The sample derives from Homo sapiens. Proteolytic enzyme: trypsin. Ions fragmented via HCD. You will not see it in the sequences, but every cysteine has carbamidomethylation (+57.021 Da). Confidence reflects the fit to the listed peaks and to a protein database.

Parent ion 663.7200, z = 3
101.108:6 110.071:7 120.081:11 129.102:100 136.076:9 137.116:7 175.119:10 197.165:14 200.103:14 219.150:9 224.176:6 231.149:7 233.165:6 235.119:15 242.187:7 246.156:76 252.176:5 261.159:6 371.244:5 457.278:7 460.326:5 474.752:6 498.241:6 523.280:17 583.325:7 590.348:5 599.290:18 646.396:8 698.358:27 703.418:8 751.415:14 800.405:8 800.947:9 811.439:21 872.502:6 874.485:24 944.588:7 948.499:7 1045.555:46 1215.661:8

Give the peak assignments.
y1 175.119, y2 246.156, y4 498.241, y5 599.290, y6 698.358, y7 811.439, y8 948.499, y8 2+ 474.752, y9 1045.555, y9 2+ 523.280, y11 1215.661, y14 2+ 751.415, y15 2+ 800.947, y16 2+ 874.485, y16 3+ 583.325, b2 242.187, b6 646.396, b9 944.588, b16 2+ 872.502, b2-H2O 224.176, b3-H2O 371.244, a1 101.108, internal-IF-CO 233.165, internal-PH 235.119, internal-IF 261.159, imm. H 110.071, imm. F 120.081

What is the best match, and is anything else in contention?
{"KIFVGTKGIPHLVTHDAR": "99%"}